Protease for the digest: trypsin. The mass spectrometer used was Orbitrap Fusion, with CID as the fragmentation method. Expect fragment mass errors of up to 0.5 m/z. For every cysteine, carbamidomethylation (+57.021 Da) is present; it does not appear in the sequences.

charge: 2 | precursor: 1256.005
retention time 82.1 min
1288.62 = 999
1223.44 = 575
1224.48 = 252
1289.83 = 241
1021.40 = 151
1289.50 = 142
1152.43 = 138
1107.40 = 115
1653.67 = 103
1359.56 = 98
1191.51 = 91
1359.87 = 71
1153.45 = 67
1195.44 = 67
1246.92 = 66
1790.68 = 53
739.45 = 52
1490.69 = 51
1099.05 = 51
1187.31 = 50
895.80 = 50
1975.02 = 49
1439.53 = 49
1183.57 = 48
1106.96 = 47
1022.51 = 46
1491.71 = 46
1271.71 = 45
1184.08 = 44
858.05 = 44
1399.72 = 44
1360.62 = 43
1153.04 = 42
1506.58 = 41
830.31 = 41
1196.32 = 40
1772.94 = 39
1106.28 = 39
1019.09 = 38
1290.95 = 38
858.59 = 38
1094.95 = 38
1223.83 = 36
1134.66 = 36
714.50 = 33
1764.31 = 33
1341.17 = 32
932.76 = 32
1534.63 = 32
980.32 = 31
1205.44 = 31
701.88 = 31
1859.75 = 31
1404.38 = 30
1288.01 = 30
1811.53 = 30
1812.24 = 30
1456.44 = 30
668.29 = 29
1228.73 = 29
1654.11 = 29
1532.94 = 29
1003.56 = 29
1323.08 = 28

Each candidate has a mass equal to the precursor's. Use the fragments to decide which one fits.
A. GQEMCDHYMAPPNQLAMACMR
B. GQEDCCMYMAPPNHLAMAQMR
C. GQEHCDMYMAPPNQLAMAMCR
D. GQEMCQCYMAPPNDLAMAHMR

Candidate A: GQEMCDHYMAPPNQLAMACMR. b and y ions matched: 19 for A, 2 for B, 17 for C and 1 for D.

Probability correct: 99%
Annotation:
668.29: y5
739.45: y6
980.32: y8
1021.40: b8
1022.51: b8 13C
1099.05: y18^2
1152.43: b9
1191.51: y10
1195.44: a10
1205.44: b10-H2O
1223.44: b10
1271.71: y11-NH3
1288.62: y11
1289.50: y11 13C
1359.56: y12
1490.69: y13
1491.71: y13 13C
1653.67: y14
1790.68: y15
1975.02: b17